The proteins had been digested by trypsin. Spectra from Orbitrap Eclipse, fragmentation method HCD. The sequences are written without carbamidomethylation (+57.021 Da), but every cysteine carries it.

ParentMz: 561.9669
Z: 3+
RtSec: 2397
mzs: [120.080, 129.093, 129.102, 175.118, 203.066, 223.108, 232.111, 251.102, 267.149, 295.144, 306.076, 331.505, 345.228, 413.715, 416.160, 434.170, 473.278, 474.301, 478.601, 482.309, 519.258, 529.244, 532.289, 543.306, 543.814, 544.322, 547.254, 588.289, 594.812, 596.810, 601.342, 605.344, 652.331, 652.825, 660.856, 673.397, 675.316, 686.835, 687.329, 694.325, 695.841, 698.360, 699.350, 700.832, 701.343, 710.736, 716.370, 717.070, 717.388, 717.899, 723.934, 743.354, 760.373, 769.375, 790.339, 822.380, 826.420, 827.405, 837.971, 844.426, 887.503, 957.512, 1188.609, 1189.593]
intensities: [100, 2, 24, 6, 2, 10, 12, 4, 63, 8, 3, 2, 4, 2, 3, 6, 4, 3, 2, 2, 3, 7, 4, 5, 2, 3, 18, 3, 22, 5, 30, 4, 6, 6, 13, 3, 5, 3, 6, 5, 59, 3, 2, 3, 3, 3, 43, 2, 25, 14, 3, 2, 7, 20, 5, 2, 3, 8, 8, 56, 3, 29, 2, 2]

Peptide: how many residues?
Residue count: 13.

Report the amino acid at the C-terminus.
Arginine (R)

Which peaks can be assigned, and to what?
120.080 is F immonium, 175.118 is y1, 223.108 is a2, 251.102 is b2, 478.601 is y11+++, 482.309 is y4, 532.289 is y8++, 588.289 is y9-NH3++, 596.810 is y9++, 660.856 is y10++, 717.388 is y11++

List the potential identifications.
SYLKEFRDYPPLR
Assignment confidence: 99%